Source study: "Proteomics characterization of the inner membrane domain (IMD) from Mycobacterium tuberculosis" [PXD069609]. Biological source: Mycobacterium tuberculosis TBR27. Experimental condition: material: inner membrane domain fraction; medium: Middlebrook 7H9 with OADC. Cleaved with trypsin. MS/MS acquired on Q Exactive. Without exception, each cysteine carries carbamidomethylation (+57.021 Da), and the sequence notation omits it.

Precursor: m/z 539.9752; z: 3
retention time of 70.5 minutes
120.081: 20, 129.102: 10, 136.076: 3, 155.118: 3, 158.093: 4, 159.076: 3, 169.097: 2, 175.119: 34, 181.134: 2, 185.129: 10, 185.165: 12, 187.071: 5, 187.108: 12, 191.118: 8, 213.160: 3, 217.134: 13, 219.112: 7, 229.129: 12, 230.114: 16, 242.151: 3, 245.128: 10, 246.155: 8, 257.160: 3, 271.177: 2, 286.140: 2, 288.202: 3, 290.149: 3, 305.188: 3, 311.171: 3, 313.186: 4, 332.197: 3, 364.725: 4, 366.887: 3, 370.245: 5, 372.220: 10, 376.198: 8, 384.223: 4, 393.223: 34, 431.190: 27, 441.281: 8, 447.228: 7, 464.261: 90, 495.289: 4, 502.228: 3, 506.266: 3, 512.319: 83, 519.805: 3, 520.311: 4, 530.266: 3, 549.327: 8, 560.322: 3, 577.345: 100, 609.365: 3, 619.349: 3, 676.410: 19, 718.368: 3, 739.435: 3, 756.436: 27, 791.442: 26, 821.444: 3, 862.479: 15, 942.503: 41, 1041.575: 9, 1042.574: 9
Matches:
  KQLAAPFADVIAFAR, probability 99%
Mods: none
Calculated mass: 1616.9039 Da
Matched intensity: 87%
Bonds covered: 13 of 14
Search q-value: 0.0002
Annotated peaks:
* 120.081 = b2-H2O++
* 158.093 = y1-NH3
* 159.076 = AD-CO internal
* 169.097 = AP internal
* 175.119 = y1
* 185.129 = LA internal
* 185.165 = VI-CO internal
* 187.071 = AD internal
* 191.118 = FA-CO internal
* 213.160 = VI internal
* 217.134 = PF-CO internal
* 219.112 = FA internal
* 229.129 = y2-NH3
* 242.151 = QL internal
* 245.128 = PF internal
* 246.155 = y2
* 257.160 = b2
* 286.140 = ADV internal
* 290.149 = AFA internal
* 305.188 = b6++
* 313.186 = QLA internal
* 332.197 = IAF internal
* 370.245 = b3
* 376.198 = y3-NH3
* 384.223 = QLAA internal
* 393.223 = y3
* 431.190 = PFAD internal
* 441.281 = b4
* 447.228 = y4-NH3
* 464.261 = y4
* 495.289 = b5-NH3
* 512.319 = b5
* 530.266 = PFADV internal
* 560.322 = y5-NH3
* 577.345 = y5
* 609.365 = b6
* 676.410 = y6
* 756.436 = b7
* 791.442 = y7
* 862.479 = y8
* 942.503 = b9
* 1041.575 = b10
* 1042.574 = b10 isotope